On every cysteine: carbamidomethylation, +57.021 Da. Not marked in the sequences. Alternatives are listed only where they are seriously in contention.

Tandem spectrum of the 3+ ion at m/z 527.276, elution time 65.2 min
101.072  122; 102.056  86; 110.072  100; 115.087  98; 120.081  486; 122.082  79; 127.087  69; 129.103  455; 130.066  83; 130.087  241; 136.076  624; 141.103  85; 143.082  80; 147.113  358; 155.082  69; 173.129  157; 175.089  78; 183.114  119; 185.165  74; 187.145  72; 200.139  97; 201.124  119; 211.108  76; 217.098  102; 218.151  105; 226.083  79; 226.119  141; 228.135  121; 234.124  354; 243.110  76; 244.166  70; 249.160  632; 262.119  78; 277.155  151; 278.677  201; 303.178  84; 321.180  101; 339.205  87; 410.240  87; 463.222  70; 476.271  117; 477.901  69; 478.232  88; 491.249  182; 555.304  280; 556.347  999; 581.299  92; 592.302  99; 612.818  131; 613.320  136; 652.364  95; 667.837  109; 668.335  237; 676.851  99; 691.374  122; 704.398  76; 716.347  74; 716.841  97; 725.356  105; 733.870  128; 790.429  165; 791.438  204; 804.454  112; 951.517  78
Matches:
1) INQDGTFLVRDSSK, probability 99%
PTMs: none | Molecular formula: C67H110N20O24 | Backbone bonds with an ion: 10 of 13 | Protein match: Lymphocyte cytosolic protein 2 (LCP2, Q13094) | Location: 439-452
Annotated peaks:
| m/z | ion |
|---|---|
| 101.07 | imm Q |
| 120.08 | imm F |
| 129.10 | y1-H2O |
| 130.09 | y1-NH3 |
| 147.11 | y1 |
| 200.14 | a2 |
| 211.11 | b2-NH3 |
| 228.14 | b2 |
| 321.18 | y3 |
| 476.27 | y8 2+ |
| 555.30 | y10 2+ |
| 592.30 | y5 |
| 612.82 | y11 2+ |
| 613.32 | y11 2+ iso1 |
| 667.84 | y12-H2O 2+ |
| 668.34 | y12-NH3 2+ |
| 676.85 | y12 2+ |
| 691.37 | y6 |
| 725.36 | y13-NH3 2+ |
| 733.87 | y13 2+ |
| 804.45 | y7 |
| 951.52 | y8 |

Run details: Sample organism: Homo sapiens. Sample conditions: method: Q Exactive, LC-MS/MS. Digestion enzyme: trypsin. The technique used to fragment the peptides was HCD.